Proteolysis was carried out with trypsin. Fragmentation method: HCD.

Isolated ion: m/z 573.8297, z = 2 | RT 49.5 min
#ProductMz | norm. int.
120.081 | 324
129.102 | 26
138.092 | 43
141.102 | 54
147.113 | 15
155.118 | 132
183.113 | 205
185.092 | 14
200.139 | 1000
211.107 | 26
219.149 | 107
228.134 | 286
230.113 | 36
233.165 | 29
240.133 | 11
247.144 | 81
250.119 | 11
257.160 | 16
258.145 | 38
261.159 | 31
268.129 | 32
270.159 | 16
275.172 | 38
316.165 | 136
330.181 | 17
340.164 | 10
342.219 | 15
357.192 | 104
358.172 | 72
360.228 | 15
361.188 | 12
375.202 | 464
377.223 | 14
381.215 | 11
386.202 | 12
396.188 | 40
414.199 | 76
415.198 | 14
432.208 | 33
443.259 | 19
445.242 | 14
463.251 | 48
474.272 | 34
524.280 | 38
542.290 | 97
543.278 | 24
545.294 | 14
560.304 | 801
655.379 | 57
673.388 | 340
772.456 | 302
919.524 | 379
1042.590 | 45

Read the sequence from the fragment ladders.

Precursor at m/z 573.8297 and 2+, hence neutral mass 1145.645 Da.

Take water plus a proton (19.018) as the start and read the y series from the C-terminus:
y1 147.113: +128.095 = K
y2 275.172: +128.059 = Q
y4 463.251: +188.079 = possibly G + M, or S + T (order not shown)
y5 560.304: +97.053 = P
y6 673.388: +113.084 = L/I
y7 772.456: +99.068 = V
y8 919.524: +147.068 = F
End of the y ladder to MH+: 227.13 = possibly A + R, or L/I + N, or Q + V (order not shown)

b-ion series, N-terminus onward, starting at 1.007 (a proton):
b2 228.134: +227.127 = possibly A + R, or L/I + N, or Q + V (order not shown)
b3 375.202: +147.068 = F
b4 474.272: +99.070 = V

Sequence with mass gaps: <gap 227.127>FVLP<gap 188.079>QK. L = Leu or Ile.

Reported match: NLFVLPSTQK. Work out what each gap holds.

NL weighs 227.127, for the gap of 227.127.
ST weighs 188.080, for the gap of 188.079.
The peptide's calculated mass is 1145.644 Da.

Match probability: 0.99
Marked peaks: [(120.081, "F immonium"), (129.102, "y1-18"), (147.113, "y1"), (185.092, "internal PS"), (200.139, "a2"), (211.107, "b2-17"), (219.149, "internal FV-28"), (228.134, "b2"), (230.113, "internal TQ"), (233.165, "internal LF-28"), (247.144, "internal FV"), (257.160, "y2-18"), (258.145, "y2-17"), (261.159, "internal LF"), (275.172, "y2"), (357.192, "b3-18"), (358.172, "b3-17"), (360.228, "internal LFV"), (375.202, "b3"), (414.199, "internal PSTQ"), (445.242, "y4-18"), (463.251, "y4"), (474.272, "b4"), (542.290, "y5-18"), (543.278, "y5-17"), (560.304, "y5"), (655.379, "y6-18"), (673.388, "y6"), (772.456, "y7"), (919.524, "y8")]